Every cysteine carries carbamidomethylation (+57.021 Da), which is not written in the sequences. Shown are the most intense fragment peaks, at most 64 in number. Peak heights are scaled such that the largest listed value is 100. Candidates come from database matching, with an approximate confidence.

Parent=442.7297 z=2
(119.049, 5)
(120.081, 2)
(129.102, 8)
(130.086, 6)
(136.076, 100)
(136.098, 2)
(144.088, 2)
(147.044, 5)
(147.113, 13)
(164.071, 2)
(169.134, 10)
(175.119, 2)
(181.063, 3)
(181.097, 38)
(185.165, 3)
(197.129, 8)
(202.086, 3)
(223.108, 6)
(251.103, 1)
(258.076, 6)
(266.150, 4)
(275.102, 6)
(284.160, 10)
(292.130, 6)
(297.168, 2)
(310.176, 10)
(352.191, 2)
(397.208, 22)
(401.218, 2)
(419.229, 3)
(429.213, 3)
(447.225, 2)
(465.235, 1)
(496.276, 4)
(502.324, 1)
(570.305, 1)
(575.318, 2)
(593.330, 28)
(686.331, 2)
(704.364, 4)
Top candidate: YQPVSYK (0.99)
Molecular formula: C42H61N9O12; Calculated monoisotopic mass: 883.4440 Da; Precursor error: +1.0 ppm; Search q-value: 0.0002; Residues whose order the peaks leave open: Y1-Q2
Assigned peaks: {"147.113": "y1", "310.176": "y2", "397.208": "y3", "496.276": "y4", "593.330": "y5", "297.168": "y5(2+)", "292.130": "b2", "129.102": "y1-H2O", "130.086": "y1-NH3", "575.318": "y5-H2O", "704.364": "y6-NH3", "352.191": "y6-H2O(2+)", "275.102": "b2-NH3", "169.134": "internal-PV-CO", "197.129": "internal-PV", "223.108": "internal-SY-CO", "251.103": "internal-SY", "266.150": "internal-PVS-H2O", "284.160": "internal-PVS", "447.225": "internal-PVSY", "136.076": "imm Y"}

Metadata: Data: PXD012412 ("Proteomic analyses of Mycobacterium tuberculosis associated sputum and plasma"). Species listed for the study: Mycobacterium tuberculosis and Homo sapiens. Protein cleavage by trypsin. Peptides were fragmented with HCD and the spectra were recorded on Q Exactive.